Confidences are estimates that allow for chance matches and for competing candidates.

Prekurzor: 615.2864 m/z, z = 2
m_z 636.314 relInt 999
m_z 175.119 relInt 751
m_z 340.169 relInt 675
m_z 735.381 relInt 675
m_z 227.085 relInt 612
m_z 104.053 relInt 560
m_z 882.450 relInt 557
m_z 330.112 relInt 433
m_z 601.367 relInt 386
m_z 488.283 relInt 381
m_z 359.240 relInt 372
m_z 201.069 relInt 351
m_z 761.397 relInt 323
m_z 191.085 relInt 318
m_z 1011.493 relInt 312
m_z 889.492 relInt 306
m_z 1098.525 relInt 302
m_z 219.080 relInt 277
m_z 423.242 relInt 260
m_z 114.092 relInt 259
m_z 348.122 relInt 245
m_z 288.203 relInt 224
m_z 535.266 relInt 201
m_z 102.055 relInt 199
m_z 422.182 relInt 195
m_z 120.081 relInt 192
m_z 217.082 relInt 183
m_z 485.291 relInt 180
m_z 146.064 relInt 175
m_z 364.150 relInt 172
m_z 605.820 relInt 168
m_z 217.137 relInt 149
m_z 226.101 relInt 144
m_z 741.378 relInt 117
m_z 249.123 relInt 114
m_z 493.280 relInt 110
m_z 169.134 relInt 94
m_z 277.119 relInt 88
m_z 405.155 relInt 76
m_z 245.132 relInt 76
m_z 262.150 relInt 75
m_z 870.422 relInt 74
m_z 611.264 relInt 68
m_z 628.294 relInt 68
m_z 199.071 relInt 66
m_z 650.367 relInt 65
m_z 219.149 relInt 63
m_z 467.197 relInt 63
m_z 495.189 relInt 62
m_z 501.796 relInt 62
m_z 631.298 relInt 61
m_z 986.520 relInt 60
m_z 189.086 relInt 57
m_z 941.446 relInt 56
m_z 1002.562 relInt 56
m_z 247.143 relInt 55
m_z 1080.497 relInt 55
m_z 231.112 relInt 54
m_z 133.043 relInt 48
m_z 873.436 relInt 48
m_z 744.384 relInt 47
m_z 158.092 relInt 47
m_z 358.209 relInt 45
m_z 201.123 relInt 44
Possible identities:
1. MSEFVTLC(cam)SR: confident, 99%
PTMs: carbamidomethylation on C8
Molecular formula: C51H84N14O17S2
Error: +0.2 ppm
Matched intensity: 57%
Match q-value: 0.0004
Measured neutral mass: 1228.558 Da
Residues whose order the peaks leave open: none
Assigned peaks: 175.119: y1 +R | 262.150: y2 +S | 422.182: y3 +C(cam) | 535.266: y4 +L | 636.314: y5 +T | 735.381: y6 +V | 882.450: y7 +F | 1011.493: y8 +E | 1098.525: y9 +S | 219.080: b2 +MS | 348.122: b3 +E | 495.189: b4 +F | 158.092: y1-NH3 | 405.155: y3-NH3 | 201.069: b2-H2O | 330.112: b3-H2O | 191.085: a2 | 467.197: a4 | 189.086: SE-CO internal | 199.071: SE-H2O internal | 201.123: VT internal | 217.082: SE internal | 219.149: FV-CO internal | 247.143: FV internal | 249.123: EF-CO internal | 277.119: EF internal | 364.150: SEF internal | 102.055: immonium E | 104.053: immonium M | 120.081: immonium F | 133.043: immonium C(cam)

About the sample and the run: Proteolysis: trypsin. Instrument and fragmentation method: Q Exactive HF, HCD.